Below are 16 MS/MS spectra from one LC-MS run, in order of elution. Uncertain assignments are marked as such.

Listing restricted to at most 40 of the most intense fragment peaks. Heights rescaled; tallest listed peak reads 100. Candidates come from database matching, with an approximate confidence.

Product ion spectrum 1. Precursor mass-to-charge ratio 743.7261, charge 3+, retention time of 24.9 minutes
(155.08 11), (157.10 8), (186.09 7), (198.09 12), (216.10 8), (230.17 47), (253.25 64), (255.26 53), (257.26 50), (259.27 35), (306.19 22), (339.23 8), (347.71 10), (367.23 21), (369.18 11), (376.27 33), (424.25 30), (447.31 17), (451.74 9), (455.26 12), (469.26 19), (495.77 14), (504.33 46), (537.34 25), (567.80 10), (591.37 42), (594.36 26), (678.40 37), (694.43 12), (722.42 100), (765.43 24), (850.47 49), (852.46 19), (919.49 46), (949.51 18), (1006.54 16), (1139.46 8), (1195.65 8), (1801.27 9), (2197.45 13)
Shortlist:
* (tmt)-HGLGQQSAGSAGPSSSSGAK(tmt) [99%]
Modified residues: a TMT 6/10/11-plex tag on the N-terminus and a TMT 6/10/11-plex tag on K20; Elemental formula: C86[13C]8H155N27[15N]2O33; Theoretical neutral mass: 2228.1551 Da; Matched intensity: 68%
Peak labels: y1+ 376.27, y2+ 447.31, y3+ 504.33, y4+ 591.37, y5+ 678.40, y6+ 765.43, y7+ 852.46, y8+ 949.51, y9+ 1006.54, b1+ 367.23, b2+ 424.25, b3+ 537.34, b4+ 594.36, b5+ 722.42, b6+ 850.47, b7++ 469.26, b7-H2O+ 919.49, b8-H2O++ 495.77, b10-H2O++ 567.80, a1+ 339.23, internal GP 155.08, internal GQ 186.09, internal QS-H2O 198.09, internal QS 216.10, whole tag 230.17

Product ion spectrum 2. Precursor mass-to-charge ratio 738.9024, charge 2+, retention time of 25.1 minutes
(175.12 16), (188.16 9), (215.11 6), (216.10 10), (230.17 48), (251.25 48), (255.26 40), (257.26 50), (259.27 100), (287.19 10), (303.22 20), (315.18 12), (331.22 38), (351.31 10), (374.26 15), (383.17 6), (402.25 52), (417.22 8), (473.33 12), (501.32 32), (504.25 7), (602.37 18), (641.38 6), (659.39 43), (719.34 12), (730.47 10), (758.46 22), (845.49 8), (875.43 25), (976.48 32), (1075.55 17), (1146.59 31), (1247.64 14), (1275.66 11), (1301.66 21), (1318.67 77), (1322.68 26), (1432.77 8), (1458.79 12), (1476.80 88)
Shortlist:
* (tmt)-TAVTGVSQSGQGR [99%]
Modified residues: a TMT 6/10/11-plex tag on the N-terminus; Elemental formula: C57[13C]4H106N19[15N]O22; Theoretical neutral mass: 1475.7895 Da; Matched intensity: 56%; Protein match: Late embryogenesis abundant protein ECP63-like domain-containing protein (KIW84_031478, A0A9D4XRX4)
Peak labels: y1+ 175.12, y4+ 417.22, y5+ 504.25, y7+ 719.34, y9+ 875.43, y10+ 976.48, y11+ 1075.55, y12+ 1146.59, b1+ 331.22, b2+ 402.25, b3+ 501.32, b4+ 602.37, b5+ 659.39, b6+ 758.46, b7+ 845.49, y2-NH3+ 215.11, b5-H2O+ 641.38, a1+ 303.22, a2+ 374.26, a3+ 473.33, a6+ 730.47, prec+ 1476.80, internal SQ 216.10, whole tag 230.17

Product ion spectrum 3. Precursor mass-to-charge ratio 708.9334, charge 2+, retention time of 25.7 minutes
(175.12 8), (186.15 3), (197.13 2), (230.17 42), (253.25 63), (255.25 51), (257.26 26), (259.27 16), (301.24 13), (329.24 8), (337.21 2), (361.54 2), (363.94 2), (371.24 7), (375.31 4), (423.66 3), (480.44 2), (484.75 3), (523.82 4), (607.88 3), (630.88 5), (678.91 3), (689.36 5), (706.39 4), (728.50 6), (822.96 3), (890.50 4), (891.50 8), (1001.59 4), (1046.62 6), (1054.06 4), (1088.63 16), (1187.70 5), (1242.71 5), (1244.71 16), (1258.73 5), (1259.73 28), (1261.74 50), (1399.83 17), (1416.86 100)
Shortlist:
* (tmt)-VSSGEK(tmt)PVR [90%]
Modified residues: a TMT 6/10/11-plex tag on the N-terminus and a TMT 6/10/11-plex tag on K6; Elemental formula: C56[13C]8H111N15[15N]2O18; Theoretical neutral mass: 1415.8502 Da; Matched intensity: 39%; Protein match: Malate dehydrogenase (KIW84_063608, A0A9D5A7Y5)
Peak labels: y1+ 175.12, y3+ 371.24, y4+ 728.50, y7+ 1001.59, y8+ 1088.63, b1+ 329.24, b5+ 689.36, b6+ 1046.62, b6++ 523.82, a1+ 301.24, prec+ 1416.86, whole tag 230.17

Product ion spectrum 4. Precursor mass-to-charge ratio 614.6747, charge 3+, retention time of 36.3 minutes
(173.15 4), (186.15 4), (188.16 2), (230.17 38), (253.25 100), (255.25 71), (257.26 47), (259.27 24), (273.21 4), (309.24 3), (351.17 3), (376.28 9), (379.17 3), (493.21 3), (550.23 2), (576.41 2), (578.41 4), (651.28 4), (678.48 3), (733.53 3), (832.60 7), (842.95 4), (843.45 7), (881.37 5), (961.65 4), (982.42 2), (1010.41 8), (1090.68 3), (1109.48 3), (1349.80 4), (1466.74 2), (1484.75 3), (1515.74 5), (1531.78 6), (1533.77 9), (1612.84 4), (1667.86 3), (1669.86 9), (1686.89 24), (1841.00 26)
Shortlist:
* [+229.1629]-C[+45.9877]NGTTEEVK[+229.1629]K[+229.1629] [90%]
Peak labels: y1+ 376.28, y2+ 733.53, y3+ 832.60, y4+ 961.65, y5+ 1090.68, y8+ 1349.80, b1+ 379.17, b2+ 493.21, b3+ 550.23, b4+ 651.28, b6+ 881.37, b7+ 1010.41, b8+ 1109.48, b9+ 1466.74, a1+ 351.17, a7+ 982.42, whole tag 230.17

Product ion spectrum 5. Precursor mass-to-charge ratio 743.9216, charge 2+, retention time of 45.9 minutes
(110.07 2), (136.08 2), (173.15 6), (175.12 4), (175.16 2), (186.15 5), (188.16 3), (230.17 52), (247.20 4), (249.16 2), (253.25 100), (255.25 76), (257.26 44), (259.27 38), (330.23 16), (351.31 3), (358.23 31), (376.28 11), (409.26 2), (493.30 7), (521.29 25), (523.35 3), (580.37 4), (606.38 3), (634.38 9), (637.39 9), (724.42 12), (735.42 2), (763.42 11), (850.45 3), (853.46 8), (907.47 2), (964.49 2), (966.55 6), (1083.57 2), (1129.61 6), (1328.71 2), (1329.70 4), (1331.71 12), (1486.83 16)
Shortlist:
* (tmt)-QYIESGGFK(tmt) [99%]
Modified residues: a TMT 6/10/11-plex tag on the N-terminus and a TMT 6/10/11-plex tag on K9; Elemental formula: C63[13C]8H109N13[15N]2O19; Theoretical neutral mass: 1485.8233 Da; Matched intensity: 44%; Protein match: soluble epoxide hydrolase (KIW84_030577, A0A9D4XN92)
Peak labels: y1+ 376.28, y2+ 523.35, y3+ 580.37, y4+ 637.39, y5+ 724.42, y6+ 853.46, y7+ 966.55, y8+ 1129.61, b1+ 358.23, b2+ 521.29, b3+ 634.38, b4+ 763.42, b5+ 850.45, b6+ 907.47, b7+ 964.49, a1+ 330.23, a2+ 493.30, a3+ 606.38, a4+ 735.42, prec+ 1486.83, imm. Y 136.08, whole tag 230.17

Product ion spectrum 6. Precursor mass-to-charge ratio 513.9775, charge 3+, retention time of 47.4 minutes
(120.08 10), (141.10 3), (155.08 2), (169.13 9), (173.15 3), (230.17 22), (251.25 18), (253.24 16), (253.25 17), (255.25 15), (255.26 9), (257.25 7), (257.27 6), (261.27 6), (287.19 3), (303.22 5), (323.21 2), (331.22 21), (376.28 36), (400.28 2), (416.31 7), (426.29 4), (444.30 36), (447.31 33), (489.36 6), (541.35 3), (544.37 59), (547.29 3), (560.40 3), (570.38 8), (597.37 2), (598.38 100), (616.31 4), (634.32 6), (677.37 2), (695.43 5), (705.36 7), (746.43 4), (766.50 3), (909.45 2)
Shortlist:
* (tmt)-TLPGPVSDPAK(tmt) [99%]
Modified residues: a TMT 6/10/11-plex tag on the N-terminus and a TMT 6/10/11-plex tag on K11; Elemental formula: C64[13C]8H120N14[15N]2O20; Theoretical neutral mass: 1538.9074 Da; Matched intensity: 67%
Peak labels: y1+ 376.28, y2+ 447.31, y3+ 544.37, y5+ 746.43, b1+ 331.22, b2+ 444.30, b3+ 541.35, b4+ 598.38, b5+ 695.43, b2-H2O+ 426.29, a1+ 303.22, a2+ 416.31, a4+ 570.38, internal PG 155.08, whole tag 230.17

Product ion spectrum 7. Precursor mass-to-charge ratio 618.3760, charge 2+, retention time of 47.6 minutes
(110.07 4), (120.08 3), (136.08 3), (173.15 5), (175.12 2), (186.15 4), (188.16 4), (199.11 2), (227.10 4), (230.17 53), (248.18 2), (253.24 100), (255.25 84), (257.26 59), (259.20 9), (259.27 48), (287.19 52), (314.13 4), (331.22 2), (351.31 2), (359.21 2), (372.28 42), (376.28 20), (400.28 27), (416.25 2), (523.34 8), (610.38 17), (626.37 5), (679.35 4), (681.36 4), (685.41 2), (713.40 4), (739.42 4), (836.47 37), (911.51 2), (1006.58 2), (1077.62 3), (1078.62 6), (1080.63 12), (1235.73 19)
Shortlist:
* (tmt)-GIPESFK(tmt) [99%]
Modified residues: a TMT 6/10/11-plex tag on the N-terminus and a TMT 6/10/11-plex tag on K7; Elemental formula: C52[13C]8H96N10[15N]2O15; Theoretical neutral mass: 1234.7327 Da; Matched intensity: 43%; Protein match: Stress-response A/B barrel domain-containing protein (KIW84_040625, A0A9D4X7K7)
Peak labels: y1+ 376.28, y2+ 523.34, y3+ 610.38, y4+ 739.42, y5+ 836.47, b1+ 287.19, b2+ 400.28, b4+ 626.37, b5+ 713.40, a1+ 259.20, a2+ 372.28, a5+ 685.41, internal PES 314.13, imm. F 120.08, whole tag 230.17

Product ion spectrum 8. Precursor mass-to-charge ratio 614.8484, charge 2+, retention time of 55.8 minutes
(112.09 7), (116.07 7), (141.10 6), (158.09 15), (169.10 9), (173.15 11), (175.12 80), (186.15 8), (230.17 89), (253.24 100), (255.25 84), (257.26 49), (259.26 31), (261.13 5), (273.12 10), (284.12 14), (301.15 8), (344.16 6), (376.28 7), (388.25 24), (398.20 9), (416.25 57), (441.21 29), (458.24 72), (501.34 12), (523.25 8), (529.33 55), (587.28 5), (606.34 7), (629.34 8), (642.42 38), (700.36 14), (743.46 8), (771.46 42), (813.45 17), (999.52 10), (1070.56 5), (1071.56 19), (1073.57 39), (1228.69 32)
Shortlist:
* (tmt)-WILEPADR [99%]
Modified residues: a TMT 6/10/11-plex tag on the N-terminus; Elemental formula: C54[13C]4H90N13[15N]O15; Theoretical neutral mass: 1227.6815 Da; Matched intensity: 61%
Peak labels: y1+ 175.12, y4+ 458.24, y5+ 587.28, y6+ 700.36, y7+ 813.45, b1+ 416.25, b2+ 529.33, b3+ 642.42, b4+ 771.46, y1-NH3+ 158.09, y2-NH3+ 273.12, y3-NH3+ 344.16, y4-NH3+ 441.21, a1+ 388.25, a2+ 501.34, a4+ 743.46, prec+ 1228.69, internal PA-CO 141.10, internal PA 169.10, internal PAD 284.12, imm. R-NH3 112.09, whole tag 230.17

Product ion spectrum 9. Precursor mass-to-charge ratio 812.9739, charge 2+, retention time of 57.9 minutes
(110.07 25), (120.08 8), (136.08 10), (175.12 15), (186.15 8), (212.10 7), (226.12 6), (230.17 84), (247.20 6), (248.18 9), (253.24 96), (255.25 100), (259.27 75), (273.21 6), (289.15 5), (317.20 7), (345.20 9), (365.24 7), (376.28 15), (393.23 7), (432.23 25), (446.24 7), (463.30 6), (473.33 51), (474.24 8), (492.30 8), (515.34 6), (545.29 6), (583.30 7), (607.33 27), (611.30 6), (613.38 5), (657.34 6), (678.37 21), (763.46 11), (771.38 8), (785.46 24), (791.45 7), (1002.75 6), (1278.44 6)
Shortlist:
* (tmt)-YVDAIM(ox)TIPK(tmt) [99%]
Modified residues: a TMT 6/10/11-plex tag on the N-terminus, oxidation on M6 and a TMT 6/10/11-plex tag on K10; Elemental formula: C69[13C]8H127N13[15N]2O20S; Theoretical neutral mass: 1623.9312 Da; Matched intensity: 33%; Protein match: UDP-arabinopyranose mutase (KIW84_036192, A0A9D4Y4X1)
Peak labels: y1+ 376.28, y2+ 473.33, b1+ 393.23, b2+ 492.30, b3+ 607.33, b4+ 678.37, b5+ 791.45, a1+ 365.24, a5+ 763.46, imm. Y 136.08, whole tag 230.17

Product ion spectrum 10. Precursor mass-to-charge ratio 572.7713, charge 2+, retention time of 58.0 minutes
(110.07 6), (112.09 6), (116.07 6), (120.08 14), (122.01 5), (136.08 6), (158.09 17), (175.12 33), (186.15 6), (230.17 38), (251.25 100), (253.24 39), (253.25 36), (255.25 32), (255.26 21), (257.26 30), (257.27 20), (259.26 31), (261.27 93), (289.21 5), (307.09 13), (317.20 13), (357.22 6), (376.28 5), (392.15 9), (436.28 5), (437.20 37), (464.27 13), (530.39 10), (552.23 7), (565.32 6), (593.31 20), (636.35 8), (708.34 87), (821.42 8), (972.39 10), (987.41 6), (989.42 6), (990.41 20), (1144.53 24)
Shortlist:
* [+229.1629]-SFEDLC[+45.9877]R [90%]
Protein match: Heat shock protein 83 (KIW84_033455, A0A9D4Y1D3)
Peak labels: y1+ 175.12, y3+ 437.20, y4+ 552.23, b1+ 317.20, b2+ 464.27, b3+ 593.31, b4+ 708.34, b5+ 821.42, y1-NH3+ 158.09, y2-NH3+ 307.09, a1+ 289.21, a2+ 436.28, a3+ 565.32, prec+ 1144.53, internal FED 392.15, imm. R-NH3 112.09, imm. F 120.08, whole tag 230.17

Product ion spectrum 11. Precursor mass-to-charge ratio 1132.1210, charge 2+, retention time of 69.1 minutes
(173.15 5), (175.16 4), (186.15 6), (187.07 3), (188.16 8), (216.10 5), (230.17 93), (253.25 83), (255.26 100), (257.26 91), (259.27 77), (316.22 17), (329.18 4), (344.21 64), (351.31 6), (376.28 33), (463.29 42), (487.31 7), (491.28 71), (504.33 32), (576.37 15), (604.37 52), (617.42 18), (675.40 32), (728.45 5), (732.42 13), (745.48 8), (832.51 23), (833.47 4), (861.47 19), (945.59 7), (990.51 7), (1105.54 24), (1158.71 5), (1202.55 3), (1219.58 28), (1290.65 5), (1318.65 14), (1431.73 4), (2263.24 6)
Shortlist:
* (tmt)-NFLAGEEDNVISQIQK(tmt) [99%]
Modified residues: a TMT 6/10/11-plex tag on the N-terminus and a TMT 6/10/11-plex tag on K16; Elemental formula: C94[13C]8H165N23[15N]2O32; Theoretical neutral mass: 2262.2262 Da; Matched intensity: 64%
Peak labels: y1+ 376.28, y2+ 504.33, y3+ 617.42, y4+ 745.48, y5+ 832.51, y6+ 945.59, y8+ 1158.71, b1+ 344.21, b2+ 491.28, b3+ 604.37, b4+ 675.40, b5+ 732.42, b6+ 861.47, b7+ 990.51, b8+ 1105.54, b9+ 1219.58, b10+ 1318.65, b11+ 1431.73, y2-NH3+ 487.31, y4-NH3+ 728.45, b9-NH3+ 1202.55, a1+ 316.22, a2+ 463.29, a3+ 576.37, a6+ 833.47, a10+ 1290.65, prec+ 2263.24, internal GE 187.07, internal SQ 216.10, internal ISQ 329.18, whole tag 230.17

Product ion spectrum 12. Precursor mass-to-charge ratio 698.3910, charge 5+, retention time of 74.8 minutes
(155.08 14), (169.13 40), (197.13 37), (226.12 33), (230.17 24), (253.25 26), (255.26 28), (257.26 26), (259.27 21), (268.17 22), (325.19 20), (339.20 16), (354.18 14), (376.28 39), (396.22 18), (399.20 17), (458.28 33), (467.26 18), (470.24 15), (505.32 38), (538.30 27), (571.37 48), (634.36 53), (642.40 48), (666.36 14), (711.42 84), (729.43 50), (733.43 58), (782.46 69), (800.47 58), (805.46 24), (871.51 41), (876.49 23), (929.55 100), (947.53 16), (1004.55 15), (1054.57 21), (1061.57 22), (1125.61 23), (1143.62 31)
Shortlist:
* (tmt)-DLIASAAGSGAPGAVAAAPVAAAGGAAAAAPVVEEK(tmt) [90%]
Modified residues: a TMT 6/10/11-plex tag on the N-terminus and a TMT 6/10/11-plex tag on K36; Elemental formula: C147[13C]8H257N39[15N]2O49; Theoretical neutral mass: 3486.9088 Da; Matched intensity: 78%
Peak labels: y1+ 376.28, y2+ 505.32, y3+ 634.36, y4+ 733.43, y6+ 929.55, b2+ 458.28, b3+ 571.37, b4+ 642.40, b5+ 729.43, b6+ 800.47, b7+ 871.51, b11+ 1143.62, b5-H2O+ 711.42, b6-H2O+ 782.46, b10-H2O+ 1054.57, b11-H2O+ 1125.61, internal PG 155.08, internal PV-CO 169.13, internal PV 197.13, internal GAP 226.12, internal APV 268.17, internal PGAV 325.19, internal AAPV 339.20, internal PGAVA 396.22, internal PGAVAA 467.26, whole tag 230.17

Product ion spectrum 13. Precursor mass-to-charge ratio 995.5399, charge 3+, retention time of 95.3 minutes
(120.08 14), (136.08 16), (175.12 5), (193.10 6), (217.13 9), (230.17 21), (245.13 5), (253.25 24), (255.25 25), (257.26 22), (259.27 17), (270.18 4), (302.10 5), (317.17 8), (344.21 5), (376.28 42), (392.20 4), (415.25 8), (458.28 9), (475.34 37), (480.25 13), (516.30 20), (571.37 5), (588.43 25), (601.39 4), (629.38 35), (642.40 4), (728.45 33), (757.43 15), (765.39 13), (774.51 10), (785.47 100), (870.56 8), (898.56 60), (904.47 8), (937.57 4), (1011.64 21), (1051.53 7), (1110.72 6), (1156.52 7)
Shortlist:
* (tmt)-NATLVGIIVGYDSVDGEDYWIVK(tmt) [99%]
Modified residues: a TMT 6/10/11-plex tag on the N-terminus and a TMT 6/10/11-plex tag on K23; Elemental formula: C132[13C]8H216N28[15N]2O41; Theoretical neutral mass: 2983.5948 Da; Matched intensity: 68%; Protein match: Uncharacterized protein (KIW84_071809, A0A9D4VK09)
Peak labels: y1+ 376.28, y2+ 475.34, y3+ 588.43, y4+ 774.51, y5+ 937.57, b1+ 344.21, b2+ 415.25, b3+ 516.30, b4+ 629.38, b5+ 728.45, b6+ 785.47, b7+ 898.56, b8+ 1011.64, b9+ 1110.72, a4+ 601.39, a7+ 870.56, internal LVG 270.18, internal DGE 302.10, imm. Y 136.08, whole tag 230.17

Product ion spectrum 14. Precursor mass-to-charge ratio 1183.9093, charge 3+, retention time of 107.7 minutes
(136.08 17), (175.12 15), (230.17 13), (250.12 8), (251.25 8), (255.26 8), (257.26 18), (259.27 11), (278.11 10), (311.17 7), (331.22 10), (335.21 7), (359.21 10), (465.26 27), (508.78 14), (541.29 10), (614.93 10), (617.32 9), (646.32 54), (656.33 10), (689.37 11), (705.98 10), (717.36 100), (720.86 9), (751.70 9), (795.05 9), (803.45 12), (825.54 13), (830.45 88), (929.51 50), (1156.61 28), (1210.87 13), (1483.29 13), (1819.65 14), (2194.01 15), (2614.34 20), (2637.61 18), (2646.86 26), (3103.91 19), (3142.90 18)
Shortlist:
* [+229.1629]-ETADALVSTGLAELGYNYVNIDDC[+45.9877]WSSVIR [60%]
* another sequence or form [40%]
Peak labels: y1+ 175.12, b1+ 359.21, b4+ 646.32, b5+ 717.36, b6+ 830.45, b7+ 929.51, b10-H2O+ 1156.61, a1+ 331.22, a5+ 689.37, internal YN-CO 250.12, internal YN 278.11, imm. Y 136.08, whole tag 230.17

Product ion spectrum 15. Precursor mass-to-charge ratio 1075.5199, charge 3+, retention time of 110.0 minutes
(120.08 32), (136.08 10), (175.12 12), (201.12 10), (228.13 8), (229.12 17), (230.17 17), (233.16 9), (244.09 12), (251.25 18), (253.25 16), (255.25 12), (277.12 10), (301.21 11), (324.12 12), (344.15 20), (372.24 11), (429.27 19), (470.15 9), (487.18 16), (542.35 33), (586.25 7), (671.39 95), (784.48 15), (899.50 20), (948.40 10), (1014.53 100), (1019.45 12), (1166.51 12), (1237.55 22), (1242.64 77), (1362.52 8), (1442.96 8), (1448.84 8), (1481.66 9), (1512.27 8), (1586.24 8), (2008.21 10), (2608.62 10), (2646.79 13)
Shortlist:
* [+229.1629]-AAGLELDDIDLFEINEAFASQFVYC[+45.9877]R [90%]
Protein match: acetyl-CoA C-acyltransferase (KIW84_061310, A0A9D4W455)
Peak labels: y1+ 175.12, y2+ 324.12, y3+ 487.18, y3++ 244.09, y4+ 586.25, y7+ 948.40, y8+ 1019.45, y9+ 1166.51, y10+ 1237.55, b1+ 301.21, b2+ 372.24, b3+ 429.27, b4+ 542.35, b5+ 671.39, b6+ 784.48, b7+ 899.50, b8+ 1014.53, b10+ 1242.64, y3-NH3+ 470.15, internal LD-CO 201.12, internal IN 228.13, internal LD 229.12, internal FE 277.12, internal LDD 344.15, imm. F 120.08, imm. Y 136.08, whole tag 230.17

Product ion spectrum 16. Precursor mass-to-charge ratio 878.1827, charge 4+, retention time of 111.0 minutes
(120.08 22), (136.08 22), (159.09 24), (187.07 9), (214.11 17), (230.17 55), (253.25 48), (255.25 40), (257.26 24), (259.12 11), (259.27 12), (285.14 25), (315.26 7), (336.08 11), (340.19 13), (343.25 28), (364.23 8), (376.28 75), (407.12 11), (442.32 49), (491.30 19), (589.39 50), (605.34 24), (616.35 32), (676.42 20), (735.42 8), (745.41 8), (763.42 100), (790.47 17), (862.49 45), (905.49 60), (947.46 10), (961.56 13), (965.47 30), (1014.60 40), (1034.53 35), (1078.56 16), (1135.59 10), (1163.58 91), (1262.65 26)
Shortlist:
* [+229.1629]-LVFSNDEEVLTDAC[+45.9877]WALSYLSDGTNDK[+229.1629] [90%]
Protein match: Importin subunit alpha (KIW84_014366, A0A9D5BN01)
Peak labels: y1+ 376.28, y2+ 491.30, y3+ 605.34, y5+ 763.42, y7+ 965.47, y8+ 1078.56, b1+ 343.25, b2+ 442.32, b3+ 589.39, b4+ 676.42, b5+ 790.47, b6+ 905.49, b7+ 1034.53, b8+ 1163.58, b9+ 1262.65, y5-H2O+ 745.41, y7-H2O+ 947.46, a1+ 315.26, a8+ 1135.59, internal DA 187.07, internal C[+45.9877]W 336.08, internal AC[+45.9877]W 407.12, imm. F 120.08, imm. Y 136.08, imm. W 159.09, whole tag 230.17

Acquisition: The sample material stems from Lathyrus oleraceus subsp. oleraceus. Sample conditions: material: seed protein isolate. The proteins underwent trypsin digestion. MS/MS acquired on Q Exactive.